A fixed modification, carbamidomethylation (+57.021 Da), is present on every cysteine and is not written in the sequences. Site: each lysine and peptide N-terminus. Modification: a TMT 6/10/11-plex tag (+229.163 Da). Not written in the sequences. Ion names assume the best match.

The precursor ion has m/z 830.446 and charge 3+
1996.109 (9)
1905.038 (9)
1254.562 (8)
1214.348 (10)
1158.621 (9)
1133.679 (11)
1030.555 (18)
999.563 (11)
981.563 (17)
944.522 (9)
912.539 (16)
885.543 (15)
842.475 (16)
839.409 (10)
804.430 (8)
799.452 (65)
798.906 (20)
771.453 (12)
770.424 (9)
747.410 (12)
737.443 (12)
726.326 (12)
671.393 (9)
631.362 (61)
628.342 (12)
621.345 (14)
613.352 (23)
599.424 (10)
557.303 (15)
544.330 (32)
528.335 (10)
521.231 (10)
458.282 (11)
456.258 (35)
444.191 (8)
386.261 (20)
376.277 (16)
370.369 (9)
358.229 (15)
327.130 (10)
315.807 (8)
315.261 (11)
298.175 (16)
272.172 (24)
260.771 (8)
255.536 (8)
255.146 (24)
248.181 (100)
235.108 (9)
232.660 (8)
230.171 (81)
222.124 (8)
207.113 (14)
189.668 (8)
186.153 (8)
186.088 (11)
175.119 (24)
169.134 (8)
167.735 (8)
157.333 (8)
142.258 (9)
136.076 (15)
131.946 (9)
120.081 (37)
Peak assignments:
* 175.119 = y1 +R
* 272.172 = y2 +P
* 456.258 = y4 +PS
* 557.303 = y5 +T
* 842.475 = y8 +ATL
* 1030.555 = y10 +ST
* 1158.621 = y11 +Q
* 386.261 = b2 +GV
* 544.330 = b4 +AS
* 631.362 = b5 +S
* 799.452 = b7 +PA
* 912.539 = b8 +I
* 999.563 = b9 +S
* 255.146 = y2-NH3
* 613.352 = b5-H2O
* 981.563 = b9-H2O
* 771.453 = a7
* 186.088 = GQ internal
* 207.113 = SF-CO internal
* 235.108 = SF internal
* 120.081 = F immonium
* 230.171 = tag ion
Top candidate: GVASSPAISFGQQSTATLTPSPR
Chance of being right: 99%
Next best: nothing close
Modifications: only the fixed ones; Elemental formula: C105[13C]4H178N29[15N]O36; Backbone bonds with an ion: 13 of 22; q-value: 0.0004; From protein: Roundabout homolog 2 (Robo2, Q7TPD3); Location: 1139-1161; Taxon: Mus musculus; Measured neutral mass: 2488.316 Da; Stretches of unproven order: G1-V2, A3-S4, P6-A7, F10-Q12, S14-T15, A16-L18, P20-S21

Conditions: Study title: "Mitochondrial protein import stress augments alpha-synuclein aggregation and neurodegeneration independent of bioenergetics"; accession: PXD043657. Sample origin: Mus musculus. Sample conditions: material: spinal cord, Triton X-100 insoluble fraction; extract: 0.5% Triton X-100 insoluble fraction. Digestion protease: trypsin. The mass spectrometer used for acquisition was Orbitrap Fusion Lumos.